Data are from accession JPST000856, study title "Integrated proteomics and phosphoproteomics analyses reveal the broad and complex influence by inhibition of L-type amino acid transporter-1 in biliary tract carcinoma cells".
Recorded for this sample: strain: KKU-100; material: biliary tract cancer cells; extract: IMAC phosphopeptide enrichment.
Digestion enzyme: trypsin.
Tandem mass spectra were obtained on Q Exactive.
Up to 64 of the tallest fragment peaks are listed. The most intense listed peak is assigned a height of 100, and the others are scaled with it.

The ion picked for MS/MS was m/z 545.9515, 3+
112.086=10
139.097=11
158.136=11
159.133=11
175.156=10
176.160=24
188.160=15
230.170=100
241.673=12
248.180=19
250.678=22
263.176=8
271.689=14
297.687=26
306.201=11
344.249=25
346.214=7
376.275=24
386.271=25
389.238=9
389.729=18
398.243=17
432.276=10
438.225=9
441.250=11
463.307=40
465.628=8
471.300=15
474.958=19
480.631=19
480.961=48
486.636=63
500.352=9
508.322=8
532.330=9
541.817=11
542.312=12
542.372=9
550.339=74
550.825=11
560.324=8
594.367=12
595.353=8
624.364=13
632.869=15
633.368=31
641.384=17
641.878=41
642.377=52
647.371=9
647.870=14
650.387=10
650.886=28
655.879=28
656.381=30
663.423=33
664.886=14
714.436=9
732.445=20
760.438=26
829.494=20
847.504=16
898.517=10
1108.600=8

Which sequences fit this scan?
#1 [+229.1629]-RRS[+79.9663]PS[+79.9663]LSSK[+229.1629] (0.98)

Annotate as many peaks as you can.
mz,ion
112.086,R-NH3 immonium
230.170,whole tag
263.176,b2-NH3++
271.689,b2++
306.201,b3-H3PO4++
376.275,y1
386.271,b1
438.225,b5-H3PO4++
463.307,y2
532.330,y3-H2O
542.372,b2
550.339,y3
663.423,y4
732.445,y5-H3PO4
829.494,y6-H3PO4

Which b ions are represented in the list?
b1 and b2.

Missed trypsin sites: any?
The peptide has 2, after R1 and R2.

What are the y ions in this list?
y1, y2, y3 and y4.